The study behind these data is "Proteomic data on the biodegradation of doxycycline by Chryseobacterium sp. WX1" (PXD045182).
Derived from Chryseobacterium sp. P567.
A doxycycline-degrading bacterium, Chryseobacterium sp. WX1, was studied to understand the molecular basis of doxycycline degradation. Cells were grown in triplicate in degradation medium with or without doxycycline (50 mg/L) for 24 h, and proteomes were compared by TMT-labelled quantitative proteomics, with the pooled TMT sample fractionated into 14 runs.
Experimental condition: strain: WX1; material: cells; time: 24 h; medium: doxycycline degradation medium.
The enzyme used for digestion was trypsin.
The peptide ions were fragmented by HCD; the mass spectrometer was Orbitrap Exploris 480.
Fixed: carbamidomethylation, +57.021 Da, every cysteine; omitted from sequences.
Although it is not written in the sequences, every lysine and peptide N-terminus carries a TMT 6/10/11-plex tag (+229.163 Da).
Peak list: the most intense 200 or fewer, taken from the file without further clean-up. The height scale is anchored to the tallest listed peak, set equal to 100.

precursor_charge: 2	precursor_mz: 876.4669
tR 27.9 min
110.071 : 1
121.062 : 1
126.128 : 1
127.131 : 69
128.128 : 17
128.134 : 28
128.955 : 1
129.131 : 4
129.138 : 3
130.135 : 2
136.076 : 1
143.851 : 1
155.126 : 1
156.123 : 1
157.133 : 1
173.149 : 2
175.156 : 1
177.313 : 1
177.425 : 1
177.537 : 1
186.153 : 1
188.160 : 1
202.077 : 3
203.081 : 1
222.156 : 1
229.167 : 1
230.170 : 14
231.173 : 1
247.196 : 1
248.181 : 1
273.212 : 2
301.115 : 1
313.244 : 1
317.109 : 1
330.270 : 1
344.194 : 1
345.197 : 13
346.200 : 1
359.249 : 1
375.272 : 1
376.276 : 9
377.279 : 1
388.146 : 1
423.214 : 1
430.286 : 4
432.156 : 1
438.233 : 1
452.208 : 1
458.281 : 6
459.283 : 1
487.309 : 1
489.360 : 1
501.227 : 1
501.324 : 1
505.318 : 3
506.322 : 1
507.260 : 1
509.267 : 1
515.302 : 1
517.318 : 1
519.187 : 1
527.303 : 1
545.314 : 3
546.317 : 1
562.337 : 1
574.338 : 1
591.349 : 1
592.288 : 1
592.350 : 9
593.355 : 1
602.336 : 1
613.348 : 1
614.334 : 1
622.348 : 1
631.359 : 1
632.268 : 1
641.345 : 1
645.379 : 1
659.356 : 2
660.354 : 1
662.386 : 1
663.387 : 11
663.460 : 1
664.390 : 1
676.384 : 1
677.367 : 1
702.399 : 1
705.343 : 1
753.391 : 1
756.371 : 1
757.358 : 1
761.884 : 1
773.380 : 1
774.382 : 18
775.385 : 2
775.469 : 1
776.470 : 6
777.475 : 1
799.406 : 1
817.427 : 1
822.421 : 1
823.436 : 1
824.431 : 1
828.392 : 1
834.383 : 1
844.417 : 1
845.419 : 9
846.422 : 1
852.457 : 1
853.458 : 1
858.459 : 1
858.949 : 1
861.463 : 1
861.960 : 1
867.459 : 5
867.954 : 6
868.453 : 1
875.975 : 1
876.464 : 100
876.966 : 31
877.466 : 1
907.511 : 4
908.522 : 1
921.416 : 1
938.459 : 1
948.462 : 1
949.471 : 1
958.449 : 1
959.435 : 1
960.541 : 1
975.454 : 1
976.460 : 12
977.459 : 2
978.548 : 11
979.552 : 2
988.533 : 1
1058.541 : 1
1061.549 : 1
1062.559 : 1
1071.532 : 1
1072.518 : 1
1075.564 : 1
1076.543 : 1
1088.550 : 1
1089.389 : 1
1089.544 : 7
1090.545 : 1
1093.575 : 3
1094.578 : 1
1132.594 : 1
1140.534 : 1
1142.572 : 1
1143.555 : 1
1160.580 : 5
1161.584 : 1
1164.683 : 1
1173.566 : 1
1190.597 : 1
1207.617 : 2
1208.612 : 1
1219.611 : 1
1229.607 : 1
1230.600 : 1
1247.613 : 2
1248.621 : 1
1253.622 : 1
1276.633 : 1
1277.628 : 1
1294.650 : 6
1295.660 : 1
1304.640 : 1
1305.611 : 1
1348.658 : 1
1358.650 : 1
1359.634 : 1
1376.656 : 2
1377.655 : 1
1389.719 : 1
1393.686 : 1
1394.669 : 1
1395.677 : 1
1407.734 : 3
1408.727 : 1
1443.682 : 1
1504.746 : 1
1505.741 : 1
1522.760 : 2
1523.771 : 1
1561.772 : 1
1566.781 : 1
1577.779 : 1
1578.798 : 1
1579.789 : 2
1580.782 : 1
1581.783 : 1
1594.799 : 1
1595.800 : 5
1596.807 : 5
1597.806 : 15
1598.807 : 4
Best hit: DISNDAMIASEK
Chance of being right: 0.99
Modifications: only the fixed ones
Formula: C68[13C]8H128N16[15N]2O26S
Theoretical neutral mass: 1750.9177 Da
Bonds covered: 11 of 11
Measured neutral mass: 1750.919 Da
Peptide ends: one end was not made by the enzyme
Stretches of unproven order: none
Labelled peaks:
p++: 876.46
reporter: 127.13
p++ iso1: 876.97
reporter: 128.13
b5: 774.38
reporter: 128.13
whole tag: 230.17
b1: 345.20
b7: 976.46
y4: 663.39
y7: 978.55
y1: 376.28
y3: 592.35
b6: 845.42
b8: 1089.54
b2: 458.28
p-H2O++ iso1: 867.95
y5: 776.47
y10: 1294.65
p-H2O++: 867.46
b9: 1160.58
reporter: 129.13
y6: 907.51
a2: 430.29
b3: 545.31
y2: 505.32
y11: 1407.73
reporter: 129.14
y8: 1093.58
b4: 659.36
reporter: 130.14
y9: 1207.62
b5 iso1: 775.39
b11: 1376.66
b7 iso1: 977.46
y7 iso1: 979.55
b10: 1247.61
a7: 948.46
b8 iso1: 1090.55
p-H2O++ iso2: 868.45
y4 iso1: 664.39
b6 iso1: 846.42
y10 iso1: 1295.66
b9 iso1: 1161.58
p++ iso2: 877.47
a8: 1061.55
b11-H2O: 1358.65
b1 iso1: 346.20
y11 iso1: 1408.73
b11 iso1: 1377.66
y5 iso1: 777.48
y3 iso1: 593.36
a4: 631.36
y6 iso1: 908.52
a3: 517.32
b10-H2O: 1229.61
b7-NH3: 959.44
reporter: 126.13
y1 iso1: 377.28
whole tag iso1: 231.17
a6: 817.43
b5-H2O: 756.37
b3-H2O: 527.30
y9 iso1: 1208.61
y8 iso1: 1094.58
b3 iso1: 546.32
y3-H2O: 574.34
y4-H2O: 645.38
b5-NH3: 757.36
y10-H2O: 1276.63
y2-H2O: 487.31
a11: 1348.66
b7-H2O: 958.45
a10: 1219.61
y9-NH3: 1190.60
b10 iso1: 1248.62
SNDA internal: 388.15
a7 iso1: 949.47
y7-H2O: 960.54
b2 iso1: 459.28
b9-NH3: 1143.56
b4-H2O: 641.35
y10-H2O iso1: 1277.63
y8-H2O: 1075.56
b8-NH3: 1072.52
b6-NH3: 828.39
y2 iso1: 506.32
b11-NH3: 1359.63
b8-H2O: 1071.53
SND internal: 317.11
b9-H2O: 1142.57
NDA internal: 301.12
y1-NH3: 359.25
y8-NH3: 1076.54
y11-H2O: 1389.72
a8 iso1: 1062.56
NDAM internal: 432.16
b4 iso1: 660.35